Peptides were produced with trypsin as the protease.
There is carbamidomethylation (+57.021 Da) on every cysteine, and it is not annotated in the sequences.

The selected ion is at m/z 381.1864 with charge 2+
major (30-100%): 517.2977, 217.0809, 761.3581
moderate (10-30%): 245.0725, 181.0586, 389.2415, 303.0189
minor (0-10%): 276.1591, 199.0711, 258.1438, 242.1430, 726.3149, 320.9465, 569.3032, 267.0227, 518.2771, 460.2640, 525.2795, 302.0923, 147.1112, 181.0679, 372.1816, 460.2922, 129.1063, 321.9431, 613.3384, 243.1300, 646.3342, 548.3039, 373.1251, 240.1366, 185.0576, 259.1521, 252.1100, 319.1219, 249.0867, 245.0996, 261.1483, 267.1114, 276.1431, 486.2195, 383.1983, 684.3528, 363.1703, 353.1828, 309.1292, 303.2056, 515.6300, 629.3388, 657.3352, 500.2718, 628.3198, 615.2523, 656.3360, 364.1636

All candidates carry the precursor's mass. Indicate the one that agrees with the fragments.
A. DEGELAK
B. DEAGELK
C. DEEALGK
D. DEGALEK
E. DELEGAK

D (DEGALEK).

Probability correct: 0.99
Identified fragments: y5 = 517.2977, a2 = 217.0809, parent = 761.3581, b2 = 245.0725, y3 = 389.2415, y2 = 276.1591, y2-18 = 258.1438, int GAL = 242.1430, y4 = 460.2640, b3 = 302.0923, y1 = 147.1112, parent-18^2 = 372.1816, int LE = 243.1300, y6 = 646.3342, b4 = 373.1251, y5^2 = 259.1521, b5 = 486.2195, y6-17 = 629.3388, y5-17 = 500.2718, y6-18 = 628.3198, b6 = 615.2523